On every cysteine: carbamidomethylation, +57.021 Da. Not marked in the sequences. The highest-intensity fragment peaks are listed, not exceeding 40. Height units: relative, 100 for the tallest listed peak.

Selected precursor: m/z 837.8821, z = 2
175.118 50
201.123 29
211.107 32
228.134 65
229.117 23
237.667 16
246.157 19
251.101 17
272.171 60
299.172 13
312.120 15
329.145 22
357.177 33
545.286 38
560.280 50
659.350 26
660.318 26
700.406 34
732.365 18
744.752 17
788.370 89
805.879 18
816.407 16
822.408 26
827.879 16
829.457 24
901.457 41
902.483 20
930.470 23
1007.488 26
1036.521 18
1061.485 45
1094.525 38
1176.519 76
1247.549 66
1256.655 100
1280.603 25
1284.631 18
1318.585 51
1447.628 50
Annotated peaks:
| m/z | ion |
|---|---|
| 175.118 | y1 |
| 272.171 | y2 |
| 545.286 | y4 |
| 660.318 | y5 |
| 788.370 | y7 |
| 901.457 | y8 |
| 1061.485 | y9 |
| 1176.519 | y10 |
| 1247.549 | y11 |
| 1318.585 | y12 |
| 1447.628 | y13 |
| 228.134 | b2 |
| 357.177 | b3 |
| 211.107 | b2-NH3 |
| 329.145 | int(QEA) |
First choice: VQEAADCLGADCIPR 0.99
Chemical formula: C67H111N21O25S2 | Error: -0.3 ppm | Intensity explained: 54% | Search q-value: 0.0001 | Neutral mass: 1673.750 Da | Order taken from the database: V1-Q2, G9-A10, C12-I13

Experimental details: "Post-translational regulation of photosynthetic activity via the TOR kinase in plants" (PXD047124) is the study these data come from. Sample: Nicotiana benthamiana. Conditions of this sample: material: leaf; treatment: biotin labelling; time: 2 h; extract: streptavidin enrichment of biotinylated proteins. Digestion of the proteins employed trypsin. For these measurements the instrument was Q Exactive and fragmentation was done by HCD.